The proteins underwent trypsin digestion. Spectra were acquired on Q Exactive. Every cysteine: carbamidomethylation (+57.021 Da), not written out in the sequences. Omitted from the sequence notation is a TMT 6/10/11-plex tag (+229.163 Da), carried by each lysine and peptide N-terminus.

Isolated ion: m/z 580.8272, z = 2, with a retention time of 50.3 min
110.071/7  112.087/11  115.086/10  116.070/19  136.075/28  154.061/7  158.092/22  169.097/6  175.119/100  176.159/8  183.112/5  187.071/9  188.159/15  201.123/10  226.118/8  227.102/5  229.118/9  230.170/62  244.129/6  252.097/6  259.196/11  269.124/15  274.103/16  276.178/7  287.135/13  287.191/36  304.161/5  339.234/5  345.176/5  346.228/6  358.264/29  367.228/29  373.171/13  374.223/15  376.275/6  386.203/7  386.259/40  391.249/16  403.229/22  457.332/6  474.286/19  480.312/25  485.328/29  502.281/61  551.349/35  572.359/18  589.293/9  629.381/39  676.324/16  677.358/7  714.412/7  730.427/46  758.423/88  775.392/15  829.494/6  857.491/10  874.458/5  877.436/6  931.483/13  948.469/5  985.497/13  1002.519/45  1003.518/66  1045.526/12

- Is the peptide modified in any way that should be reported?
  No modification to report.

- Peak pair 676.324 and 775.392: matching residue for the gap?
  Spacing 99.068 -> valine (V), residue mass 99.068.

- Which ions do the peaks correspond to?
  112.087: Imm-R-NH3 | 158.092: y(1)-NH3 | 175.119: y(1) | 187.071: int(GE) | 201.123: int(EV-CO) | 226.118: int(VSG-H2O) | 229.118: int(EV) | 230.170: intact tag | 244.129: int(VSG) | 259.196: a(1) | 274.103: int(SGE) | 287.135: y(2)-NH3 | 287.191: b(1) | 304.161: y(2) | 358.264: a(2) | 373.171: int(VSGE) | 386.203: y(3)-NH3 | 386.259: b(2) | 403.229: y(3) | 457.332: a(3) | 485.328: b(3) | 572.359: b(4) | 589.293: y(5) | 629.381: b(5) | 676.324: y(6) | 730.427: a(6) | 758.423: b(6) | 775.392: y(7) | 829.494: a(7) | 857.491: b(7) | 874.458: y(8)

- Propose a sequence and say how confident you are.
  GVVSGEVER 0.99

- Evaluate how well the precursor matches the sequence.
  Calculated m/z: 580.8273; error: -0.1 ppm.

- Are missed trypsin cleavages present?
  None present.

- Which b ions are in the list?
  b1, b2, b3, b4, b5, b6 and b7.

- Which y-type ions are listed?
  y1, y2, y3, y5, y6, y7 and y8.